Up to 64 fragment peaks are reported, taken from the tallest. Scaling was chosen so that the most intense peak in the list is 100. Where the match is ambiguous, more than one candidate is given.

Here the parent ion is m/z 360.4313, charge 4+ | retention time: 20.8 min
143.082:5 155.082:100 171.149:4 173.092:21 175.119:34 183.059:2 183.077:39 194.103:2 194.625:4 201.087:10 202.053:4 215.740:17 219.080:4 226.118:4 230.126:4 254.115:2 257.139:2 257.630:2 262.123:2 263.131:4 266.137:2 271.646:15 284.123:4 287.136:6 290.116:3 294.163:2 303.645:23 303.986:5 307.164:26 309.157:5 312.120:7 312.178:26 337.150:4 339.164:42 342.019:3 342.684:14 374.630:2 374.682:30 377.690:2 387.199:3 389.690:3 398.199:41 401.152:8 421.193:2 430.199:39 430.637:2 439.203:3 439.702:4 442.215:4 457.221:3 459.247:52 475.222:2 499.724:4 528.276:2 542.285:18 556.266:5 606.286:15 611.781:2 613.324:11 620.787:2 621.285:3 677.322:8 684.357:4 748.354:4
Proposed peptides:
#1 VVELDEHNDGRR [90%]
Modified residues: none; Formula: C58H95N21O22; Calculated mass: 1437.6961 Da; Error: +0.0 ppm; Intensity explained: 9%; Bonds covered: 8 of 11; Protein's organism: Danio rerio; Residues whose order the peaks leave open: N8-D9, G10-R11
Marked peaks: a2 = 171.149 | y1 = 175.119 | y3²⁺ = 194.625 | y5²⁺ = 309.157 | y6²⁺ = 377.690 | y7²⁺ = 442.215 | y8²⁺ = 499.724 | y9²⁺ = 556.266 | y10-H2O²⁺ = 611.781 | y10²⁺ = 620.787 | y10²⁺ isotope = 621.285
Further peaks fit a co-eluting peptide: EAEAAM[Oxidation]FHR, charge 3, m/z 359.83; its peaks: b2 = 201.087 | y2 = 312.178 | y3 = 459.247 | y4 = 606.286 | y5 = 677.322 | y6 = 748.354

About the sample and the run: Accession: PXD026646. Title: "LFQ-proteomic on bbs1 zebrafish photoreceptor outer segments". This sample is of Danio rerio origin. Peptides were generated by digestion with trypsin. Run on Q Exactive HF, fragmented with HCD.